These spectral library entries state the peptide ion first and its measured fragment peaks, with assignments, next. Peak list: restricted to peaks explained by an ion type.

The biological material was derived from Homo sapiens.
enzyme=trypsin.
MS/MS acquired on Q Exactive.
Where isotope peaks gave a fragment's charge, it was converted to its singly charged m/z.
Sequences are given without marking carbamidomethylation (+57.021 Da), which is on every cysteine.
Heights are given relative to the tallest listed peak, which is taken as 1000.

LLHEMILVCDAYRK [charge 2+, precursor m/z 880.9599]
(364.233; 58) b(3)
(380.139; 11) int(HEM-H2O)
(398.147; 16) int(HEM)
(466.278; 12) y(3)
(493.276; 89) b(4)
(511.233; 33) int(LHEM)
(537.314; 27) y(4)
(624.318; 69) b(5)
(652.342; 14) y(5)
(737.399; 60) b(6)
(812.368; 41) y(6)
(850.485; 25) b(7)
(911.440; 34) y(7)
(1024.522; 30) y(8)
(1516.736; 13) y(12)-H2O
(1534.749; 198) y(12)
(1614.805; 15) b(13)
(1647.827; 29) y(13)
(1760.916; 1000) p
Certainty: 99%